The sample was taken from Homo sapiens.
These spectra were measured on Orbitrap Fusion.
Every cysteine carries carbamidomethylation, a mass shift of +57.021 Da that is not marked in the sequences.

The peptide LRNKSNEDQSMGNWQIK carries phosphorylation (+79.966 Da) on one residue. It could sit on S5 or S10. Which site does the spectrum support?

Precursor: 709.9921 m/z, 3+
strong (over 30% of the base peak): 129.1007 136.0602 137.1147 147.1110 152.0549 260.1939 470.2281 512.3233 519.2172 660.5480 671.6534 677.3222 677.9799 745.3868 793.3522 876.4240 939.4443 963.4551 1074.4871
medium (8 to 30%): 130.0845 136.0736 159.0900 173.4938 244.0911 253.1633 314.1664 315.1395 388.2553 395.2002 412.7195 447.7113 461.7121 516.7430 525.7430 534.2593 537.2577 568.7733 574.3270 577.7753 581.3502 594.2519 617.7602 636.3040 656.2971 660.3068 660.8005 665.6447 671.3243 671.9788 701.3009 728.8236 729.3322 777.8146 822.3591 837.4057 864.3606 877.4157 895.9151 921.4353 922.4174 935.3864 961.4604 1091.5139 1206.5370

Position of the modification: S5. Written out: LRNKS(ph)NEDQSMGNWQIK. Agreement with b8²⁺ at 519.2172, b6 at 793.3522 and y8 at 963.4551 is found for S5 but not for S10.

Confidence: 0.99
Peak assignments: 147.1110 = y1 | 260.1939 = y2 | 388.2553 = y3 | 574.3270 = y4 | 745.3868 = y6 | 876.4240 = y7 | 963.4551 = y8 | 1091.5139 = y9 | 1206.5370 = y10 | 512.3233 = b4 | 793.3522 = b6 | 922.4174 = b7 | 461.7121 = b7²⁺ | 519.2172 = b8²⁺ | 777.8146 = b13²⁺ | 129.1007 = y1-H2O | 130.0845 = y1-NH3 | 1074.4871 = y9-NH3 | 537.2577 = y9-H2O²⁺ | 864.3606 = y14-NH3²⁺ | 253.1633 = b2-NH3 | 581.3502 = b5-H3PO4 | 412.7195 = b7-H3PO4²⁺ | 939.4443 = b8-H3PO4 | 470.2281 = b8-H3PO4²⁺ | 534.2593 = b9-H3PO4²⁺ | 577.7753 = b10-H3PO4²⁺ | 617.7602 = b10-H2O²⁺ | 728.8236 = b13-H3PO4²⁺ | 677.3222 = p-H3PO4³⁺ | 244.0911 = int NE | 315.1395 = int WQ | 159.0900 = immonium W | 729.3322 = b13-H3PO4²⁺ iso1 | 877.4157 = y7 iso1